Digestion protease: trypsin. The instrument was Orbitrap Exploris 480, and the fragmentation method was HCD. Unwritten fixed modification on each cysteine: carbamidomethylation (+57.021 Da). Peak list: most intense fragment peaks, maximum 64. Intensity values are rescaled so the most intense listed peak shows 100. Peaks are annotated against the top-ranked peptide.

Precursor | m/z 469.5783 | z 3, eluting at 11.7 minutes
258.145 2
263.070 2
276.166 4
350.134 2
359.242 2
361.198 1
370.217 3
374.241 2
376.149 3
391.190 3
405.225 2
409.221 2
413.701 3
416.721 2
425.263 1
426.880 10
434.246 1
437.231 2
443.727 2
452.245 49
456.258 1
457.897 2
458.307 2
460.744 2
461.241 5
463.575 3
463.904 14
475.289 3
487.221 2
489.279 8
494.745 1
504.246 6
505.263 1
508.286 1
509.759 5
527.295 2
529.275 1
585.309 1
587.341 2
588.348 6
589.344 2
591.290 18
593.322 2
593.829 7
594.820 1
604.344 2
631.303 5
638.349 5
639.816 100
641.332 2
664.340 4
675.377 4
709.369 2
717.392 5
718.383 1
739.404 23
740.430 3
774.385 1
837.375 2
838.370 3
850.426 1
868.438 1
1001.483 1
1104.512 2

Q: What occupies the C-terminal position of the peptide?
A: Residue: arginine (R).

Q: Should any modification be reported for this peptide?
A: No reportable modification.

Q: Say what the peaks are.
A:
359.242: y3 +IAR
458.307: y4 +V
452.245: y7^2 +CRE
509.759: y8^2 +D
591.290: y9^2 +Y
639.816: y10^2 +P
426.880: y10^3
504.246: b4
443.727: y7-17^2
1001.483: y8-17
631.303: y10-17^2
487.221: b4-17
463.575: precursor-18^3
463.904: precursor-17^3
376.149: internal-PYD

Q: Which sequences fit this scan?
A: KPYDCREVIAR, confident